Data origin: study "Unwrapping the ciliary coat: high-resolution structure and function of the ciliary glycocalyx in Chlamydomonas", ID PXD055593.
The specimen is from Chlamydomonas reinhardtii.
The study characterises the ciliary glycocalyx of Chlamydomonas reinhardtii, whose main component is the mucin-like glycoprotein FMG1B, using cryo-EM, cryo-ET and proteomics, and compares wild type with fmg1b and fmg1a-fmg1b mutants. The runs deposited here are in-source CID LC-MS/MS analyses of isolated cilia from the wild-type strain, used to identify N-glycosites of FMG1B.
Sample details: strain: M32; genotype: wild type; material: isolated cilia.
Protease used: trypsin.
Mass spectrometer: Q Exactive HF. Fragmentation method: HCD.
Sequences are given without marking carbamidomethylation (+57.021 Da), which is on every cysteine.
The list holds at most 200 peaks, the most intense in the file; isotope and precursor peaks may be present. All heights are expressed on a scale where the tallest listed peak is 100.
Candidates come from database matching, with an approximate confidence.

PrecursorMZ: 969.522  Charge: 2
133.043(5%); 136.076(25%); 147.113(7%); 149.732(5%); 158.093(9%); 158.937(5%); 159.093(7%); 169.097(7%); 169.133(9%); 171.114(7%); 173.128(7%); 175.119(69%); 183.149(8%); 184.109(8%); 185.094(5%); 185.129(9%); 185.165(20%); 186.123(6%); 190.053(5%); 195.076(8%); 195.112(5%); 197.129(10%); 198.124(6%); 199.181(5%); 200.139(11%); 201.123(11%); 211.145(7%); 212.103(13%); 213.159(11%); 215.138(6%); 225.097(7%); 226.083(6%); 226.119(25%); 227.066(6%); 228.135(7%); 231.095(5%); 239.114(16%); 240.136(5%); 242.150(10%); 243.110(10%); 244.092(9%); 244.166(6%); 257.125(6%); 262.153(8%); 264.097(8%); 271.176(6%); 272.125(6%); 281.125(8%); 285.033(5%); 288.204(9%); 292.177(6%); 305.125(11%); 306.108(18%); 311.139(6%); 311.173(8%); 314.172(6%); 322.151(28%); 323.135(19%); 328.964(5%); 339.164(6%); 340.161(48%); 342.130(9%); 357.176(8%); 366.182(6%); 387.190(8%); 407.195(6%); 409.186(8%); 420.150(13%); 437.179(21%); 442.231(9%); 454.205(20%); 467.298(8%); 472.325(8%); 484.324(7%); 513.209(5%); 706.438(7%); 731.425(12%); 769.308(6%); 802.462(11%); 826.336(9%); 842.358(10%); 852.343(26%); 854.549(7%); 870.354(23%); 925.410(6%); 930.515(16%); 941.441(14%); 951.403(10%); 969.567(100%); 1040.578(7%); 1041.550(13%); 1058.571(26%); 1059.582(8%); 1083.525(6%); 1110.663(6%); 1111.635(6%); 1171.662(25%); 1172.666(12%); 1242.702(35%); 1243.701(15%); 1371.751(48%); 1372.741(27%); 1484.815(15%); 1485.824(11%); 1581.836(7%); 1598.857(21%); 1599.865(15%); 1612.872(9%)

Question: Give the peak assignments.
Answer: 158.093 [y1-17] | 175.119 [y1] | 184.109 [a2] | 185.129 [int AL] | 195.076 [b2-17] | 198.124 [int PQ-28] | 200.139 [int NI-28] | 212.103 [b2] | 226.119 [int PQ] | 228.135 [int NI] | 242.150 [int LQ] | 243.110 [int QN] | 257.125 [int QQ] | 271.176 [y2-17] | 288.204 [y2] | 314.172 [int IEA] | 322.151 [b3-18] | 323.135 [b3-17] | 339.164 [int NIE-18] | 340.161 [b3] | 357.176 [int NIE] | 437.179 [b4-17] | 442.231 [int EALQ] | 454.205 [b4] | 472.325 [y4] | 731.425 [y7] | 802.462 [y8] | 930.515 [y9] | 1041.550 [y10-17] | 1058.571 [y10] | 1059.582 [y10 13C] | 1171.662 [y11] | 1172.666 [y11 13C] | 1242.702 [y12] | 1243.701 [y12 13C] | 1371.751 [y13] | 1484.815 [y14] | 1485.824 [y14 13C] | 1581.836 [y15-17] | 1598.857 [y15] | 1599.865 [y15 13C]

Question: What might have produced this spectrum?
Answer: NPQNIEALQQAGAMALLR
How sure: firm, 99%
Other possibilities: nothing close